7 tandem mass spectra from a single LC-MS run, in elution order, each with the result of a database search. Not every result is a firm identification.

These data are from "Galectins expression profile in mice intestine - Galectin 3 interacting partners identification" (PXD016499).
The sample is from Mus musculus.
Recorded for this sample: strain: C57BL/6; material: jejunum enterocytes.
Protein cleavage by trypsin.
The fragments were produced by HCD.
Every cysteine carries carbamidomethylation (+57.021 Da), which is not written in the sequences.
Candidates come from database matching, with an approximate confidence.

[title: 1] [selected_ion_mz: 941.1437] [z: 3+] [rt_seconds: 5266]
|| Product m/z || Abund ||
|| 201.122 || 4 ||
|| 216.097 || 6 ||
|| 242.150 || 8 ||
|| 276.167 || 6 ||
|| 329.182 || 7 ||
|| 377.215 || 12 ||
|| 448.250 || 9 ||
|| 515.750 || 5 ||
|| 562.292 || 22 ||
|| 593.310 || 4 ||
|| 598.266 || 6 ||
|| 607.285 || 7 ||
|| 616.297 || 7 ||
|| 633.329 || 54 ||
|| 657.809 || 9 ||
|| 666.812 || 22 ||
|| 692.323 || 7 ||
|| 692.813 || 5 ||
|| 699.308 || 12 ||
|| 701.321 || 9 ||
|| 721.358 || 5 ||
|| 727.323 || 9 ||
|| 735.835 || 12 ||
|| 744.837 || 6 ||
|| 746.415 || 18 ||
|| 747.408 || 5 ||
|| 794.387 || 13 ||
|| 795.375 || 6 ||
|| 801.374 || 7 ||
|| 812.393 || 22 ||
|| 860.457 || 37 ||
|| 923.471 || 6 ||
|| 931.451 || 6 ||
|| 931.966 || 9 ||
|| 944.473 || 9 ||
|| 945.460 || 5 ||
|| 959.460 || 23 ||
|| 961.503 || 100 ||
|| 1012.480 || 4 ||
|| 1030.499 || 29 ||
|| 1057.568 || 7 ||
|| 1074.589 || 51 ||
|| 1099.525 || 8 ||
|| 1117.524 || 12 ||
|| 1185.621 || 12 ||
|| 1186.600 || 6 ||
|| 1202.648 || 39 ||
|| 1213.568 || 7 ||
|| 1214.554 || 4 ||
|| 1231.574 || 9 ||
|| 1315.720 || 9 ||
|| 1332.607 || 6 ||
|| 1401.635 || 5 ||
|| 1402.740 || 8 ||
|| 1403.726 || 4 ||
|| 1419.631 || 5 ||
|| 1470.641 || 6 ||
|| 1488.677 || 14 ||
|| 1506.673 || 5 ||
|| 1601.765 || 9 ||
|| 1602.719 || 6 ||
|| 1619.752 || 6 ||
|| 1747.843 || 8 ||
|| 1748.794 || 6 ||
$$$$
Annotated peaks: y_2 at 276.167 | y_3 at 377.215 | y_4 at 448.250 | y_5 at 562.292 | y_6 at 633.329 | y_7 at 746.415 | y_8 at 860.457 | y_9 at 961.503 | y_10 at 1074.589 | y_11 at 1202.648 | y_12 at 1315.720 | y_13 at 1402.740 | y_18++ at 931.966 | b_5 at 598.266 | b_6 at 699.308 | b_7 at 812.393 | b_8 at 959.460 | b_9 at 1030.499 | b_9++ at 515.750 | b_10 at 1117.524 | b_11 at 1231.574 | b_11++ at 616.297 | b_12 at 1332.607 | b_12++ at 666.812 | b_13 at 1419.631 | b_14 at 1506.673 | b_15 at 1619.752 | b_16 at 1747.843 | y_9-NH3 at 944.473 | y_10-NH3 at 1057.568 | y_11-NH3 at 1185.621 | y_11-NH3++ at 593.310 | y_18-NH3++ at 923.471 | b_7-H2O at 794.387 | b_9-H2O at 1012.480 | b_10-H2O at 1099.525 | b_11-H2O at 1213.568 | b_11-NH3 at 1214.554 | b_11-H2O++ at 607.285 | b_12-H2O++ at 657.809 | b_13-H2O at 1401.635 | b_13-H2O++ at 701.321 | b_14-H2O at 1488.677 | b_14-H2O++ at 744.837 | b_15-H2O at 1601.765 | b_15-NH3 at 1602.719 | b_15-H2O++ at 801.374 | int(SL) at 201.122 | int(NT) at 216.097 | int(LQ) at 242.150 | int(SLQ) at 329.182
Peptide: (+42.01)-FAAEHTIFASNTSSLQITNIANATTR
Match probability: 45%

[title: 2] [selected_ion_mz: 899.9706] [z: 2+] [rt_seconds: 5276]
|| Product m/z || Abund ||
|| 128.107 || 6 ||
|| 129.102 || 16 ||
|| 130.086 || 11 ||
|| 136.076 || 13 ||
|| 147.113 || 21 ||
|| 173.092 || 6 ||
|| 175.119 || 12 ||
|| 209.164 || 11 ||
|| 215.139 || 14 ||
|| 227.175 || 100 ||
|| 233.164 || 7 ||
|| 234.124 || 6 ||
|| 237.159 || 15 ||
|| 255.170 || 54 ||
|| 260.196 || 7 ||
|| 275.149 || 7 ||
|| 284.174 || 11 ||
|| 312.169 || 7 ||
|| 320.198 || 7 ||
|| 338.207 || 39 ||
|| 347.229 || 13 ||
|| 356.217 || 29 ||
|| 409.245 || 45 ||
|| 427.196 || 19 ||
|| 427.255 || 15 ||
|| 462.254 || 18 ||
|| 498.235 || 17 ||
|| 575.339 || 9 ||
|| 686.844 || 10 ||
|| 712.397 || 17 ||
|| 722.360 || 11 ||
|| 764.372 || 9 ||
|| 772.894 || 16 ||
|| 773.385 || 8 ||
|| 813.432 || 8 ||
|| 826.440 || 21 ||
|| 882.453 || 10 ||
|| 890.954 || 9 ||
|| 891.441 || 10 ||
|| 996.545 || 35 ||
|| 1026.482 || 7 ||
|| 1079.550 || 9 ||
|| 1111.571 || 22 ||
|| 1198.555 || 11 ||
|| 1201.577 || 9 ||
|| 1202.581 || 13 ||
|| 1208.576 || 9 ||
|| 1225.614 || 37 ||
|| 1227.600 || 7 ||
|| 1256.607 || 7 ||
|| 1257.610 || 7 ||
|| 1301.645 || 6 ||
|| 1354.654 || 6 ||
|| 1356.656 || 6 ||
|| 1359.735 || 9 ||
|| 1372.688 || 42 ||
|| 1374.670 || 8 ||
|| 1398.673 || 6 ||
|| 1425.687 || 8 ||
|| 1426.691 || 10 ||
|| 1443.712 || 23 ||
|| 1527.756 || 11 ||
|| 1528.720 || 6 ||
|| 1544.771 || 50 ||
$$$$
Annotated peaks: y_1 at 147.113 | y_2 at 260.196 | y_3 at 347.229 | y_4 at 462.254 | y_5 at 575.339 | y_6 at 712.397 | y_7 at 826.440 | y_9 at 996.545 | y_10 at 1111.571 | y_11 at 1225.614 | y_12 at 1372.688 | y_12++ at 686.844 | y_13 at 1443.712 | y_13++ at 722.360 | y_14 at 1544.771 | y_14++ at 772.894 | b_2 at 255.170 | b_3 at 356.217 | b_4 at 427.255 | y_1-H2O at 129.102 | y_1-NH3 at 130.086 | y_13-NH3 at 1426.691 | y_14-NH3++ at 764.372 | b_2-H2O at 237.159 | b_3-H2O at 338.207 | b_4-H2O at 409.245 | a_2 at 227.175 | int(TA) at 173.092 | int(IT) at 215.139
Peptide: (+42.01)-VITAFNDGLNHLDSLK
Match probability: 85%

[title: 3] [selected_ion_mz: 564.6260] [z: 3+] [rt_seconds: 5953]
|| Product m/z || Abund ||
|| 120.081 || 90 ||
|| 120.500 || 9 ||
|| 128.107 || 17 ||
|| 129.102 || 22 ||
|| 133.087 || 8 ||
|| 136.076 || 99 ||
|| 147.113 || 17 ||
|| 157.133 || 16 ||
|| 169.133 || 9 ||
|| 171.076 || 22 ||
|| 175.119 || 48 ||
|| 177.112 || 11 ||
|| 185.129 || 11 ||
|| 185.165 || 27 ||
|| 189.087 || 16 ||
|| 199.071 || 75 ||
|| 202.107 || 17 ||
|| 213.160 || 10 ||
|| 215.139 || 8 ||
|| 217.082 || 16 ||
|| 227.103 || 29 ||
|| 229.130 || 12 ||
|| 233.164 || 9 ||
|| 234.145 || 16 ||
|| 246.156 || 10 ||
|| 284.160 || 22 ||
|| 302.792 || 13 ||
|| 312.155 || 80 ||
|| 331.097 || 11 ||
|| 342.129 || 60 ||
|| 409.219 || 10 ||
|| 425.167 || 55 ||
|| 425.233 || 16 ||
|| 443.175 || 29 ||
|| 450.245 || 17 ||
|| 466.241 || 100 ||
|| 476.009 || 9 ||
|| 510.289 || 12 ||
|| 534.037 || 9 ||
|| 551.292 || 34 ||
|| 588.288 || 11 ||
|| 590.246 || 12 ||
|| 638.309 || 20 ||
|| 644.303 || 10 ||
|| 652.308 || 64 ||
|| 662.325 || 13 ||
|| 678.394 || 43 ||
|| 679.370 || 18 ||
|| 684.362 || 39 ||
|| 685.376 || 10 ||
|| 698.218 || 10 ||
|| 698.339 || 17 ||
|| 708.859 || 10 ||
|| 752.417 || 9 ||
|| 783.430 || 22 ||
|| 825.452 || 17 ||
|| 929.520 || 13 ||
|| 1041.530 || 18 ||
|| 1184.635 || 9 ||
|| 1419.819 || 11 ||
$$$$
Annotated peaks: y_1 at 175.119 | y_2 at 246.156 | y_3 at 409.219 | y_4 at 466.241 | y_6 at 678.394 | y_7 at 825.452 | y_9 at 1041.530 | b_2 at 199.071 | b_3 at 312.155 | b_4 at 425.233 | y_2-NH3 at 229.130 | a_2 at 171.076 | a_3 at 284.160 | int(IV-CO) at 185.165 | int(DT-CO) at 189.087 | int(IV) at 213.160 | int(DT) at 217.082 | int(PE) at 227.103 | int(PED) at 342.129 | int(PEDT) at 443.175 | int(PEDTF) at 590.246 | F immonium at 120.081 | Y immonium at 136.076
Peptide: (+26.02)-DGLLPEDTFIVGYAR
Match probability: 90%

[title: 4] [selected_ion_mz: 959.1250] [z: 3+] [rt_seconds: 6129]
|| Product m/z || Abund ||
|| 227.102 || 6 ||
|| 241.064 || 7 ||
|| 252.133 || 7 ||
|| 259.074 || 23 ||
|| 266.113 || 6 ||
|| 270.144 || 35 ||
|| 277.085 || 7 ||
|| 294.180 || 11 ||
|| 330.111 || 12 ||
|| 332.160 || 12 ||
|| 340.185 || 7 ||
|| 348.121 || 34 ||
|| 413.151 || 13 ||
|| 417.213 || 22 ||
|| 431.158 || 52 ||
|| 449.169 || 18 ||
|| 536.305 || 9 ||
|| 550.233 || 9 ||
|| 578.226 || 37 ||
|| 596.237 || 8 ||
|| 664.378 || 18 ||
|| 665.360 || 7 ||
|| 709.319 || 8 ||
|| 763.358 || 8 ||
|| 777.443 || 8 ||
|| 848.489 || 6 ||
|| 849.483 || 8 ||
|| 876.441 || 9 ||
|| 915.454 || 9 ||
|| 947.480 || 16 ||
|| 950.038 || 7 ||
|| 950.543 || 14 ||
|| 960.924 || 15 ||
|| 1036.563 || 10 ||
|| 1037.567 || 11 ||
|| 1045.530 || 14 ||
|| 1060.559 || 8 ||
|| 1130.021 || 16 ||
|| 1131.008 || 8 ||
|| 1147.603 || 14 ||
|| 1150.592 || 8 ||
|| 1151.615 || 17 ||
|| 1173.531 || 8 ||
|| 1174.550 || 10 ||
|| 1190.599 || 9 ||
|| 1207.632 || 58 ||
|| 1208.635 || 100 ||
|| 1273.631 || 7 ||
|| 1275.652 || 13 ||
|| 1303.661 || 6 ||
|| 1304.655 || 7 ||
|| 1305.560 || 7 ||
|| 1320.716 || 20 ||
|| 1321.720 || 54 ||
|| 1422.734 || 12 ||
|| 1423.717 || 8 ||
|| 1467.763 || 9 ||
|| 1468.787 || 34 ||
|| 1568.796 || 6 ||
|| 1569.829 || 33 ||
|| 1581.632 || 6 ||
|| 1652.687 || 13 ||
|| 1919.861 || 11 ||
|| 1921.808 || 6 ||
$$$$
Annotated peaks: y_12 at 1305.560 | y_14 at 1581.632 | y_15 at 1652.687 | y_18 at 1919.861 | y_21++ at 1130.021 | y_22++ at 1173.531 | b_2 at 270.144 | b_3 at 417.213 | y_10-H2O++ at 550.233 | b_2-H2O at 252.133
Peptide: (+42.01)-LNFLSPELPAVAEFSTNETMGHSADR
Match probability: 35%

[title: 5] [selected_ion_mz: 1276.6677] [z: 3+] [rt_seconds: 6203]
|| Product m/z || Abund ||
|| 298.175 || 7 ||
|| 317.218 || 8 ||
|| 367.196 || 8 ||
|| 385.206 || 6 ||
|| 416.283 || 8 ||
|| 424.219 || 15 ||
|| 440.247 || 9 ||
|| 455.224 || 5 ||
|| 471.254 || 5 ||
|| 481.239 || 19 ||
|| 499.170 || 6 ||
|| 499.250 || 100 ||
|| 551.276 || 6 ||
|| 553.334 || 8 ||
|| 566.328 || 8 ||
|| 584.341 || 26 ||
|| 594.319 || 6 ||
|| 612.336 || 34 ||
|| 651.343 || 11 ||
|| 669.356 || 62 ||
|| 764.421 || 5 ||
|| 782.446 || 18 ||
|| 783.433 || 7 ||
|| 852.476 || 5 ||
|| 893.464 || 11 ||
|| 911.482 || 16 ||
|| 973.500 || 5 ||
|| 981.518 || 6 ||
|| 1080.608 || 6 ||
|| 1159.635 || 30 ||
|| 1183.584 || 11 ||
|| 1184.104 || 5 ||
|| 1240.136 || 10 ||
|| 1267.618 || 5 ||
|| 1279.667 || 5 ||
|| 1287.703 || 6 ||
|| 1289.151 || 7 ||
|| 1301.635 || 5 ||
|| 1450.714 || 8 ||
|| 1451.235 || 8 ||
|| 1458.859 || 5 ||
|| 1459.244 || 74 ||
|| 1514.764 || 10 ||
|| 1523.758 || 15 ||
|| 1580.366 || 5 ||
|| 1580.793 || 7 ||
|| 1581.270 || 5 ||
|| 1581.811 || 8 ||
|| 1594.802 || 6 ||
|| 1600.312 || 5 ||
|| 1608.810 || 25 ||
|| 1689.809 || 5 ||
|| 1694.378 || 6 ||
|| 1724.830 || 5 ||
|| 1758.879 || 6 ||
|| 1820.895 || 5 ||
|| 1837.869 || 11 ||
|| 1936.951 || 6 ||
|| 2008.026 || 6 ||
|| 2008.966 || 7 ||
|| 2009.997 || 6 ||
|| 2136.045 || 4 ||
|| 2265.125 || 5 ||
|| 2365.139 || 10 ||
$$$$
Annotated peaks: y_3 at 317.218 | y_4 at 416.283 | y_10 at 1159.635 | y_11 at 1287.703 | y_13 at 1594.802 | y_15 at 1837.869 | y_16 at 1936.951 | y_17 at 2008.026 | y_18 at 2136.045 | y_20 at 2365.139 | y_22++ at 1289.151 | y_26++ at 1459.244 | y_27++ at 1523.758 | y_29++ at 1608.810 | b_3 at 298.175 | b_4 at 385.206 | b_6 at 499.250 | b_7 at 612.336 | b_8 at 669.356 | b_9 at 782.446 | b_10 at 911.482 | y_15-NH3 at 1820.895 | y_26-NH3++ at 1450.714 | y_27-H2O++ at 1514.764 | y_29-NH3++ at 1600.312 | b_4-H2O at 367.196 | b_5-H2O at 424.219 | b_6-H2O at 481.239 | b_7-H2O at 594.319 | b_8-H2O at 651.343 | b_9-H2O at 764.421 | b_10-H2O at 893.464 | a_6 at 471.254 | a_7 at 584.341 | int(PGSVV) at 440.247 | int(PGSVVI) at 553.334
Peptide: (+26.02)-IGTSGGIGLEPGSVVITQQAVNECFKPEFEQIVLGK
Match probability: 40%

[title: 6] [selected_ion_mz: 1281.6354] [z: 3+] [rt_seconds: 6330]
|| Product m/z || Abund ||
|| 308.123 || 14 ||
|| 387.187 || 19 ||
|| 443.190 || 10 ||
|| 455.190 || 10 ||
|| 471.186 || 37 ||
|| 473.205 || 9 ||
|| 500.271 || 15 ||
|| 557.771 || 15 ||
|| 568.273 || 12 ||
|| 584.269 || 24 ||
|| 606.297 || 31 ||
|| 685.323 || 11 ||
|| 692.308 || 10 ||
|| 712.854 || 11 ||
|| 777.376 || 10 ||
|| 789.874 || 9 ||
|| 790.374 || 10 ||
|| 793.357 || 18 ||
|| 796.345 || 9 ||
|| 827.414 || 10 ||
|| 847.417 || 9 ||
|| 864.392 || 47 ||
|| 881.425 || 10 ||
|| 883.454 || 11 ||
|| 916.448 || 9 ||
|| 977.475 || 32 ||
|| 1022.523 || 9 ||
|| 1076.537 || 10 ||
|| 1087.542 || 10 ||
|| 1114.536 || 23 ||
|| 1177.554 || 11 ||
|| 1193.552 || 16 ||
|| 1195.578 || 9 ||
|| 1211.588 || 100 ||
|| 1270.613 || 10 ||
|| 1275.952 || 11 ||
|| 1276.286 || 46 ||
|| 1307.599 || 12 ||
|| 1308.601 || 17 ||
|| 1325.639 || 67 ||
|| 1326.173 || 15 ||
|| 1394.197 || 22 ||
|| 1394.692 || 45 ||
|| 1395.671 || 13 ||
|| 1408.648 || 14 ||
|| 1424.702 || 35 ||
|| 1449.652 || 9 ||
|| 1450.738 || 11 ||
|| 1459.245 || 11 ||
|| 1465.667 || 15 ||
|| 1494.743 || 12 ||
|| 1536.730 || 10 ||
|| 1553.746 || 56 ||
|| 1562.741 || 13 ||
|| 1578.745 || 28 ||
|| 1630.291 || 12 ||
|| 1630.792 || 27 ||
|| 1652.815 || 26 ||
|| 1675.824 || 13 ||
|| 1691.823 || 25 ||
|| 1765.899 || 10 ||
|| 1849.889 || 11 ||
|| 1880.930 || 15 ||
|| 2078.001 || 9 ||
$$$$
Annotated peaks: y_6 at 692.308 | y_7 at 793.357 | y_8 at 864.392 | y_9 at 977.475 | y_10 at 1114.536 | y_10++ at 557.771 | y_11 at 1211.588 | y_11++ at 606.297 | y_12 at 1325.639 | y_13 at 1424.702 | y_13++ at 712.854 | y_14 at 1553.746 | y_14++ at 777.376 | y_15 at 1652.815 | y_16 at 1765.899 | y_16++ at 883.454 | y_17 at 1880.930 | y_20++ at 1076.537 | y_26++ at 1394.197 | y_27++ at 1450.738 | b_3 at 308.123 | b_4 at 471.186 | b_5 at 584.269 | b_6 at 685.323 | b_10 at 1193.552 | b_11 at 1307.599 | b_12 at 1408.648 | b_13 at 1465.667 | b_14 at 1578.745 | b_14++ at 789.874 | b_15 at 1691.823 | b_17 at 1849.889 | b_19 at 2078.001 | y_12-NH3 at 1308.601 | y_14-NH3 at 1536.730 | b_7-H2O at 796.345 | b_16-NH3++ at 881.425 | b_17-H2O++ at 916.448 | b_20-NH3++ at 1087.542 | b_31-NH3++ at 1675.824 | a_4 at 443.190 | prec-NH3+++ at 1275.952 | int(SALD) at 387.187 | b_14++ isotope at 790.374 | prec-NH3+++ isotope at 1276.286 | y_26++ isotope at 1394.692
Peptide: EGVYITEEIHNTGLLSALDLVEVNPHLATSEEEAK and a sodium ion in place of a proton (+21.982 Da), position not fixed by the fragments
Match probability: 85%

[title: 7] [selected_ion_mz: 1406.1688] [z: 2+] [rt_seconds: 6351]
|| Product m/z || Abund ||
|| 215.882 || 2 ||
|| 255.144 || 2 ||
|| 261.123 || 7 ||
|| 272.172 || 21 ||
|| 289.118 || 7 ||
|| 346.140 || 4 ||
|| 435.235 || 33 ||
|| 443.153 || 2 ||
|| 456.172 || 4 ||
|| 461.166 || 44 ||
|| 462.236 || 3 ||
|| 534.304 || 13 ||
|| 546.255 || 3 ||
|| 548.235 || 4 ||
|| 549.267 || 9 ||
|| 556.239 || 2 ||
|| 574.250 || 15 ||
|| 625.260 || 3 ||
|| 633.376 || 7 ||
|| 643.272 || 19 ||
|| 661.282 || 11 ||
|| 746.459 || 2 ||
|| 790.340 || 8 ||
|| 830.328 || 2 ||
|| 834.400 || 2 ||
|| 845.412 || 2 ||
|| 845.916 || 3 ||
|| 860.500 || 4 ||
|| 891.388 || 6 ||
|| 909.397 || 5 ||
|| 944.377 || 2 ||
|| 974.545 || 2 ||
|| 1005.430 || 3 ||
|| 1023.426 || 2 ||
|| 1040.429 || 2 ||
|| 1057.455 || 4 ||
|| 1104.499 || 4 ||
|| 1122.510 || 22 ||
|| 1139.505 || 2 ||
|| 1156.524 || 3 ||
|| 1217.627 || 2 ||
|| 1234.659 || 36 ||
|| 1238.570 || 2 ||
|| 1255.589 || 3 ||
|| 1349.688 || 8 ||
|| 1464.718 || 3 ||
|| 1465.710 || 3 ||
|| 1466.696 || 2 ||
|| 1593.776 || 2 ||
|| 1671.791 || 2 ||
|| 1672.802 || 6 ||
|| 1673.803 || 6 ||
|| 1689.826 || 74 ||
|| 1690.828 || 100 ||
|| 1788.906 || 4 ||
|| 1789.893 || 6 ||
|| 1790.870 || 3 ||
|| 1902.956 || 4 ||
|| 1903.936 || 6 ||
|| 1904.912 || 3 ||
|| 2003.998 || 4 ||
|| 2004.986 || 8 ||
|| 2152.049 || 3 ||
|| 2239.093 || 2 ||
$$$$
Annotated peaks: y_2 at 272.172 | y_3 at 435.235 | y_4 at 534.304 | y_5 at 633.376 | y_6 at 746.459 | y_7 at 860.500 | y_8 at 974.545 | y_10 at 1234.659 | y_11 at 1349.688 | y_12 at 1464.718 | y_14 at 1689.826 | y_14++ at 845.412 | y_15 at 1788.906 | y_17 at 2003.998 | b_2 at 289.118 | b_3 at 346.140 | b_4 at 461.166 | b_5 at 574.250 | b_6 at 661.282 | b_8 at 909.397 | b_10 at 1122.510 | y_2-NH3 at 255.144 | y_10-NH3 at 1217.627 | y_14-NH3 at 1672.802 | b_4-H2O at 443.153 | b_5-H2O at 556.239 | b_6-H2O at 643.272 | b_7-H2O at 790.340 | b_8-H2O at 891.388 | b_9-H2O at 1005.430 | b_10-H2O at 1104.499 | a_2 at 261.123 | a_5 at 546.255 | int(PQDD) at 456.172 | int(FTNV) at 462.236 | y_14++ isotope at 845.916 | y_12 isotope at 1465.710 | y_14-NH3 isotope at 1673.803 | y_14 isotope at 1690.828 | y_17 isotope at 2004.986
Peptide: (+26.02)-DFGDLSFTNVPQDDPYNNLVVYPR
Match probability: 90%